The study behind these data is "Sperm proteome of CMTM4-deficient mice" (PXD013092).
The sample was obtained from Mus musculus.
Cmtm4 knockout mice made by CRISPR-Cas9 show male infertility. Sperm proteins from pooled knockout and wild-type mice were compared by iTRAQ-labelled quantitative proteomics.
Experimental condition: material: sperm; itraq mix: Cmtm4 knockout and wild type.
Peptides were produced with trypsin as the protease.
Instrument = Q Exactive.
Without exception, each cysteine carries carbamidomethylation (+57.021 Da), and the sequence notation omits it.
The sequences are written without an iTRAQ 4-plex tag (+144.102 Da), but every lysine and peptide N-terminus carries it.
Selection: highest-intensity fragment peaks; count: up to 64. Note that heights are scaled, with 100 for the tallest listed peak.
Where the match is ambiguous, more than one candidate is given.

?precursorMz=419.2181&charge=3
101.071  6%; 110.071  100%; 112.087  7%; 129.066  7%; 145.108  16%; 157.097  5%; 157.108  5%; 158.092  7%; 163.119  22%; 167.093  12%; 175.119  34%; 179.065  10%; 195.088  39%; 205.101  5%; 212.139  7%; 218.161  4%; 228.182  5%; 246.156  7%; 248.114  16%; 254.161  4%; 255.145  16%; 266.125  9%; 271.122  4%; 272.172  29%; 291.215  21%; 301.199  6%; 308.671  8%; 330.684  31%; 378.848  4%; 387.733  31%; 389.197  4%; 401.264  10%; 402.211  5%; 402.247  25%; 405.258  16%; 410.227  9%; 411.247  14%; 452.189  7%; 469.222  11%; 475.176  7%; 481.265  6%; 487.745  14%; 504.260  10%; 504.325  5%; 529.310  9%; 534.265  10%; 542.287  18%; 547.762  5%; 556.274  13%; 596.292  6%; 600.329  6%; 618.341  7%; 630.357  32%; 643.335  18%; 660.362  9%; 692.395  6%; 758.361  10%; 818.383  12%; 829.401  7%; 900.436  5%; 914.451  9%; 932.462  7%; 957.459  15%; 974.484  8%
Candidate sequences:
1. HGAADTMRPR, 99%
Chemical formula: C48[13C]3H86N19[15N]O15S
Calculated monoisotopic mass: 1254.6373 Da
Intensity explained: 49%
Bonds covered: 6 of 9
Organism: Mus musculus
Precursor neutral mass: 1254.632 Da
Order not shown by the fragments: G2-A3, T6-R8
Annotated peaks: y1 at 175.119; y2 at 272.172; y5 at 660.362; y5++ at 330.684; y9 at 974.484; y9++ at 487.745; b3 at 410.227; b4 at 481.265; b5 at 596.292; y1-H2O at 157.108; y1-NH3 at 158.092; y2-H2O at 254.161; y2-NH3 at 255.145; y3-NH3 at 411.247; y4-NH3 at 542.287; y5-NH3 at 643.335; y6-NH3 at 758.361; y7-NH3 at 829.401; y8-NH3 at 900.436; y9-NH3 at 957.459; GA-CO internal at 101.071; GA internal at 129.066; TMR internal at 389.197; imm(H) at 110.071; imm(R-NH3) at 112.087; intact tag at 145.108